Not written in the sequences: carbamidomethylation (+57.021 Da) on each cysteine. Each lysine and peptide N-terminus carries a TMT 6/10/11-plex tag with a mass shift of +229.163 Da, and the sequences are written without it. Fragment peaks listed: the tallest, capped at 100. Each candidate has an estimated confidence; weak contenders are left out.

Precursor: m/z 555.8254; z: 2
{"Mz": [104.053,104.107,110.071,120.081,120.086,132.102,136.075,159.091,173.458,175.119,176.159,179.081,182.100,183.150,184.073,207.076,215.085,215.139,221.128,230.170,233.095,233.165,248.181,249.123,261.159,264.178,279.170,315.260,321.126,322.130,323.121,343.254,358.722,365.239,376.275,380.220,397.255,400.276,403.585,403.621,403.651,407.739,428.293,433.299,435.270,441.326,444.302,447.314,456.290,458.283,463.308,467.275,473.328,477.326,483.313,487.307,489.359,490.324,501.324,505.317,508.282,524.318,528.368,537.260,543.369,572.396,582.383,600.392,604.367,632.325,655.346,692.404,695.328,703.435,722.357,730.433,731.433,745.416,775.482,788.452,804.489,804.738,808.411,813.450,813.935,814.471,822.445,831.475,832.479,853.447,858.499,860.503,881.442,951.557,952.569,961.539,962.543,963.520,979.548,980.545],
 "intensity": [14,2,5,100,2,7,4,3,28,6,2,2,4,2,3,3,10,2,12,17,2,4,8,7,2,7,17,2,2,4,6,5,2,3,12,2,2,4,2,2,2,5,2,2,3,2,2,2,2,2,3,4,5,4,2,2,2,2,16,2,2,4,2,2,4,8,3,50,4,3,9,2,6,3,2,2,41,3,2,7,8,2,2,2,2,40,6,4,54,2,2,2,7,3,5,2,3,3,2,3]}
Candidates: {"IGTVMTFL": "very high"}
Molecular formula: C49[13C]4H88N9[15N]O13S | Explained intensity: 63% | Bond coverage: 7 of 7 | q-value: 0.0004 | Protein: D-dopachrome decarboxylase (DDT, P30046) | Order taken from the database: none
Labelled peaks:
- M immonium, 104.05
- F immonium, 120.08
- y1, 132.10
- int MT-18, 215.09
- int TF-28, 221.13
- cleaved tag, 230.17
- int MT, 233.10
- int TF, 249.12
- y2-18, 261.16
- y2, 279.17
- a1, 315.26
- b1, 343.25
- y3, 380.22
- b2, 400.28
- a3, 473.33
- b3-18, 483.31
- b3, 501.32
- a4, 572.40
- b4-18, 582.38
- b4, 600.39
- a5, 703.44
- b5, 731.43
- a6, 804.49
- b6-18, 814.47
- b6, 832.48
- a7, 951.56
- b7-18, 961.54
- b7-18 isotope, 962.54
- b7, 979.55
- b7 isotope, 980.55

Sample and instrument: The sample was sourced from Homo sapiens. Conditions of this sample: material: sperm from semen; clinical group: normal. The digest was prepared with trypsin. MS/MS on Orbitrap Fusion, fragmentation by HCD.